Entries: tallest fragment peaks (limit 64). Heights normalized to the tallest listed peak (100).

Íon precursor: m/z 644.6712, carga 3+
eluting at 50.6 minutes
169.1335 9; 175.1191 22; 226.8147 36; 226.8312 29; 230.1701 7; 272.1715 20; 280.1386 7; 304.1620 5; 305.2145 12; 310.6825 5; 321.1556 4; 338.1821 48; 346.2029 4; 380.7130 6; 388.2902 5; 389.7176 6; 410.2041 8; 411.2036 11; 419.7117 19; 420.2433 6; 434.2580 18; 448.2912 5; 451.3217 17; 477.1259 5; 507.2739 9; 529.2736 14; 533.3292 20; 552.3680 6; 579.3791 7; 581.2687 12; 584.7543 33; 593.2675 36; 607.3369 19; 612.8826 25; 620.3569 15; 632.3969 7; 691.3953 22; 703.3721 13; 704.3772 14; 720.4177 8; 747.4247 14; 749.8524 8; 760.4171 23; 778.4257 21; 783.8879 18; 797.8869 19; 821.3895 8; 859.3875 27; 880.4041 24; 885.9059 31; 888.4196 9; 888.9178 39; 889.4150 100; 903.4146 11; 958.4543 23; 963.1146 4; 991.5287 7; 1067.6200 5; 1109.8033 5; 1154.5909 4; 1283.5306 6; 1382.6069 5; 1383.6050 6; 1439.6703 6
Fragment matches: 175.1191 y1, 304.1620 y2, 529.2736 y4, 859.3875 y7, 958.4543 y8, 1154.5909 y10, 420.2433 b1, 507.2739 b2, 620.3569 b3, 691.3953 b4, 778.4257 b5, 760.4171 b5-H2O, 305.2145 whole tag
Proposed peptide: (tmtpro)-DSLASPVVSNEPQER
Match confidence: high, 99%
Other candidates: n/a
Monoisotopic mass: 1930.9921 Da
Mass error: -0.2 ppm
Explained intensity: 20%
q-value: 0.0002
Protein match: Uncharacterized protein (Bd3438, Q6MHU8)
Location: 291-305
Protein's organism: Bdellovibrio bacteriovorus
Residues whose order the peaks leave open: P6-V7, S9-E11, P12-Q13

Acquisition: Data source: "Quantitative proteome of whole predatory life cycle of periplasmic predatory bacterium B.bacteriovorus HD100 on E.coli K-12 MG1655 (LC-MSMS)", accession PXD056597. Sample from Bdellovibrio bacteriovorus HD100. The proteins underwent trypsin digestion. Recorded on Orbitrap Fusion Lumos.